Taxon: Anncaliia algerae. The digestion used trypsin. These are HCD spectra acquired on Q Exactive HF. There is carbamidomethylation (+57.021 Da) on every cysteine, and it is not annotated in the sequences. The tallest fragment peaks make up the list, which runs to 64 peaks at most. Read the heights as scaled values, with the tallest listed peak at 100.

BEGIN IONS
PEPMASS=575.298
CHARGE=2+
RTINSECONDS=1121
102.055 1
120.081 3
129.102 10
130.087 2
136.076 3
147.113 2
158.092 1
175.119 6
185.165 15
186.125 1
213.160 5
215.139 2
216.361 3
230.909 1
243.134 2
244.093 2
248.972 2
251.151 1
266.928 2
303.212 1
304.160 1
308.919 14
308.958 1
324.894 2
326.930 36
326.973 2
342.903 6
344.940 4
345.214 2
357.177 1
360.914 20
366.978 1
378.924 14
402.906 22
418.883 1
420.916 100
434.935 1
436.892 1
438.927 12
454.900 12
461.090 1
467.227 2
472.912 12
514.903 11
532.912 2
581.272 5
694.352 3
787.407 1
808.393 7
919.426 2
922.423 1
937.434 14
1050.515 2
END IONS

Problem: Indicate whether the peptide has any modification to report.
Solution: No, none.

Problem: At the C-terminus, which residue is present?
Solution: Arginine, i.e. R.

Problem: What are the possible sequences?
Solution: {"VLENINYER": "secure"}

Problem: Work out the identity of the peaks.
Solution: E immonium = 102.06 | Y immonium = 136.08 | y(1)-NH3 = 158.09 | y(1) = 175.12 | a(2) = 185.17 | b(2) = 213.16 | y(2) = 304.16 | y(3) = 467.23 | y(4) = 581.27 | y(5) = 694.35 | y(6) = 808.39 | y(7)-H2O = 919.43 | y(7) = 937.43 | y(8) = 1050.52

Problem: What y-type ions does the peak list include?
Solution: y1, y2, y3, y4, y5, y6, y7 and y8.

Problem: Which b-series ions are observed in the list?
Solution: b2.

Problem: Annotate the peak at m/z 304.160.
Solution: The signal at m/z 304.160 corresponds to y(2), namely the last 2 residues (ER), charge 1+.